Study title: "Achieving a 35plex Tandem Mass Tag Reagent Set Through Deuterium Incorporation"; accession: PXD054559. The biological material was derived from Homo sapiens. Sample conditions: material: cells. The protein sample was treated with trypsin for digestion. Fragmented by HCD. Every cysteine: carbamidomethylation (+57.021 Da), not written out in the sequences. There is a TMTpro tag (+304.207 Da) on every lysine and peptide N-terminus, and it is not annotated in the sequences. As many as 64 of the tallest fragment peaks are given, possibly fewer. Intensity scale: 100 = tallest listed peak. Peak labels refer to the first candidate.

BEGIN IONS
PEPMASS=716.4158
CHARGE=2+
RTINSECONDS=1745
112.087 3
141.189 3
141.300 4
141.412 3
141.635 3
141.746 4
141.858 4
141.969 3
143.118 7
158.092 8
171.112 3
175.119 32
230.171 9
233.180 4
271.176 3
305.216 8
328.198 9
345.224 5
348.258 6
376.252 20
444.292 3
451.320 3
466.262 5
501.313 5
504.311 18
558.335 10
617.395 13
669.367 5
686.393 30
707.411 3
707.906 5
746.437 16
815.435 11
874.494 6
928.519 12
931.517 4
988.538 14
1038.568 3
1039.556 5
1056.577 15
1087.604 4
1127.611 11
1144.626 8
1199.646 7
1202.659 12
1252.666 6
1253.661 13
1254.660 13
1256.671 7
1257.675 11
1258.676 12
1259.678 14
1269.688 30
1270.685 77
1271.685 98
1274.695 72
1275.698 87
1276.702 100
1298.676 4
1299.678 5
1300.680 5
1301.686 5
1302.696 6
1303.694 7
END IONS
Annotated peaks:
175.119 y1
686.393 y7
376.252 b1
504.311 b2
746.437 b4
1056.577 y10
988.538 b7
617.395 b3
928.519 y9
815.435 y8
558.335 y6
328.198 y3-NH3
305.216 tag ion
158.092 y1-NH3
1144.626 b9
348.258 a1
874.494 b5
1039.556 y10-NH3
707.906 p-NH3++
345.224 y3
669.367 y7-NH3
501.313 y5
931.517 b6
1087.604 b8
112.087 imm R-NH3
444.292 y4
271.176 y2-NH3
707.411 p-H2O++
1038.568 y10-H2O
Peptide candidates:
#1 AQLEQGGVGIR	near certain, 99%
Formula: C55[13C]7H107N17[15N]2O19; Cleavages seen: 10 of 10; Taxon: Homo sapiens; Residues the ladder does not order: none